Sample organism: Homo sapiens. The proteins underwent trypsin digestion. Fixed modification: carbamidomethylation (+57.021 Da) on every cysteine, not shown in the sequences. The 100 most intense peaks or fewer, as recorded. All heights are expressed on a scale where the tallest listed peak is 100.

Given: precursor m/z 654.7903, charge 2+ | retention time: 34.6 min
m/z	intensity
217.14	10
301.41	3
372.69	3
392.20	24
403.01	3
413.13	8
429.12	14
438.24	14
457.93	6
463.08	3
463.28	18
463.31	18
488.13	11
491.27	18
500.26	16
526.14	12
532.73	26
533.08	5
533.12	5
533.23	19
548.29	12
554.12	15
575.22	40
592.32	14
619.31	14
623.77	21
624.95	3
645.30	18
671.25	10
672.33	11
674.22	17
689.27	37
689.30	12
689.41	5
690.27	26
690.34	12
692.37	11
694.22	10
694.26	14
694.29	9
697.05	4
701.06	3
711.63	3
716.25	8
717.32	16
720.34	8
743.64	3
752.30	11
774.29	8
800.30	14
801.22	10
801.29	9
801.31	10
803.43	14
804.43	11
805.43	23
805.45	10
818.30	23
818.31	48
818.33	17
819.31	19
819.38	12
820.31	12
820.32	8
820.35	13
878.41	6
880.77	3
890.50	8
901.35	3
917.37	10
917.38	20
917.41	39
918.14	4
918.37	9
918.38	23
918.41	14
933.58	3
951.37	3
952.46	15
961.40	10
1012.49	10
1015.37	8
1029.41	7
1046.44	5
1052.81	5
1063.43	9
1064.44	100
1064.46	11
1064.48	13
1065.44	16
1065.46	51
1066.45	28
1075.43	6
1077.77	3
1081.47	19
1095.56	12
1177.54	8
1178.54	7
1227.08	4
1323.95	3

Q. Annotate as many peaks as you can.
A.
y4: 575.22
y5 +N: 689.27
y6 +E: 818.31
y7 +V: 917.38
y8 +F: 1064.44
y8^2: 532.73
y9 +L: 1177.54
b3 +MLF: 392.20
b4 +V: 491.27
y6-18: 800.30
y6-17: 801.29
y8-18: 1046.44
b6-17: 717.32
a2: 217.14
a4: 463.28
Y(+79.97)GQ internal: 429.12
y8^2 iso1: 533.23
y5 iso1: 690.27
y8 iso1: 1065.44
y9 iso1: 1178.54

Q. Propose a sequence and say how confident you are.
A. MLFVENY(+79.97)GQK [0.99]

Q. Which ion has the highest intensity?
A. The peak at m/z 1064.44 is assigned to y8, which represents the last 8 residues (FVENYGQK), charge 1+.

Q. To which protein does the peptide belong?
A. Polycomb protein SUZ12 (SUZ12, Q15022), residues 637 to 646.

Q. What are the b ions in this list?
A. b3 and b4.

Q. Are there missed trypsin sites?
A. Zero missed sites.